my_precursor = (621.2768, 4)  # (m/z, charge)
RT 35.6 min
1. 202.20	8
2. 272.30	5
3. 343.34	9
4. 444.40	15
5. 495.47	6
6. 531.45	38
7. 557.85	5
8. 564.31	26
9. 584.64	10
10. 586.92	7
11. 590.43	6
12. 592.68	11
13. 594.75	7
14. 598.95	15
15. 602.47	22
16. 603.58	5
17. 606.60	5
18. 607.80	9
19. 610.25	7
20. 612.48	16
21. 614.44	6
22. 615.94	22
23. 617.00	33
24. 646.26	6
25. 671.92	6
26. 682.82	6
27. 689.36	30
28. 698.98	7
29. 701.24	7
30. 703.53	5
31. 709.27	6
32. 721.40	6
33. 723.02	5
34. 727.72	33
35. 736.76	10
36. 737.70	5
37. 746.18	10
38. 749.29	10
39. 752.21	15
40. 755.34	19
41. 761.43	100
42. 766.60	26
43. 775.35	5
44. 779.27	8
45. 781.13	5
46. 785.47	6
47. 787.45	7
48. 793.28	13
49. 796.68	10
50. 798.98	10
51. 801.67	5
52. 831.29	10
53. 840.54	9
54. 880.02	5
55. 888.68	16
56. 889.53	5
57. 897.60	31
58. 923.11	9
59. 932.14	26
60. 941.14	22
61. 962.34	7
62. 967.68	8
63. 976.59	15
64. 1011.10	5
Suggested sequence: SNTDEMDSRVRDTGNDSASTAPR
Probability: 99%
PTMs: none | Formula: C94H156N34O43S | Calculated mass: 2481.0786 Da | Matched intensity: 55% | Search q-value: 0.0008 | Protein: Oxidation resistance protein 1 (OXR1, A0ABM5GCJ1) | Location: 323-345 | Order not fixed by the main ion series: S1-N2, D4-D7, S8-D16, P22-R23
Fragment ions:
y21^3: 761.43
y5: 531.45
parent-H2O^4: 617.00
y20^3: 727.72
b16^2: 897.60
y7 or y19^3: 689.36
y16^3: 564.31
b17-H2O^2: 932.14
y6: 602.47
b17^2: 941.14
b16-H2O^2: 888.68
b16^3: 598.95
y4: 444.40
b18^2: 976.59
y3: 343.34
b2: 202.20
y8-NH3: 787.45
y6+i: 603.58
y2: 272.30
b7-H2O: 775.35

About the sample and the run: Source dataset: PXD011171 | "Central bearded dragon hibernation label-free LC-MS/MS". The sample comes from Pogona vitticeps. enzyme=trypsin. The peptides were measured on Orbitrap Fusion Lumos. Expect fragment mass errors of up to 0.5 m/z.